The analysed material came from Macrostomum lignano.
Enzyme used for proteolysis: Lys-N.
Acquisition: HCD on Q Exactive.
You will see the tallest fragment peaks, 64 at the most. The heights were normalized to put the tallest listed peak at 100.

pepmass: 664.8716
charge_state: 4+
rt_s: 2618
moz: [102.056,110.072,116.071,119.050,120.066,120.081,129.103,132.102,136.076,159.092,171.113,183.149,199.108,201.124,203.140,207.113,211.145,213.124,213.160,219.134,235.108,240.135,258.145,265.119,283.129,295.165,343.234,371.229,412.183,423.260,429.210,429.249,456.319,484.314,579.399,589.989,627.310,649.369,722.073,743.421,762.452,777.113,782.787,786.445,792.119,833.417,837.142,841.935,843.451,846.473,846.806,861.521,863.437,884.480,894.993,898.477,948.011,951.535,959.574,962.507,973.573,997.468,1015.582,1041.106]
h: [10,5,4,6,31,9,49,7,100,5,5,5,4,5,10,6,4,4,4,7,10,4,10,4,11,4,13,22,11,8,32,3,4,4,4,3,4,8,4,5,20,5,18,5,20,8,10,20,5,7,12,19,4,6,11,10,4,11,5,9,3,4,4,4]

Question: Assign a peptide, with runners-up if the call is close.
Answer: KGQDPTKLNWRTAEGIVIRPIYT (confidence 99%)

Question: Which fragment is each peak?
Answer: y1 +T at 120.066, y2 +Y at 283.129, y5 +RPI at 649.369, y6 +I at 762.452, y7 +V at 861.521, y15++ at 894.993, y16++ +L at 951.535, y17++ +K at 1015.582, y19+++ +PT at 743.421, b4 at 429.210, b6 +PT at 627.310, b15++ at 841.935, b16++ +I at 898.477, b17++ +V at 948.011, b19+++ +IR at 722.073, b21+++ +PI at 792.119, b22+++ +Y at 846.473, y1-H2O at 102.056, y2-H2O at 265.119, b4-NH3 at 412.183, b15-NH3++ at 833.417, internal-GI at 171.113, internal-PI-CO at 183.149, internal-PT at 199.108, internal-PI at 211.145, internal-IV at 213.160, internal-TKL at 343.234, immonium Y at 136.076, immonium W at 159.092, b22+++ 13C at 846.806

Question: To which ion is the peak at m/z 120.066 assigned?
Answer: For m/z 120.066, the assignment is y1: the last residue (T), charge 1+.

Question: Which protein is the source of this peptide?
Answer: methylmalonyl-CoA mutase (A0A1I8GP58), residues 47 to 69 (other genes whose proteins hold it: 3).

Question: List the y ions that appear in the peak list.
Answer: y1, y2, y5, y6, y7, y15, y16, y17 and y19.

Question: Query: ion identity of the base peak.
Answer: The ion immonium Y accounts for m/z 136.076: the immonium ion of tyrosine.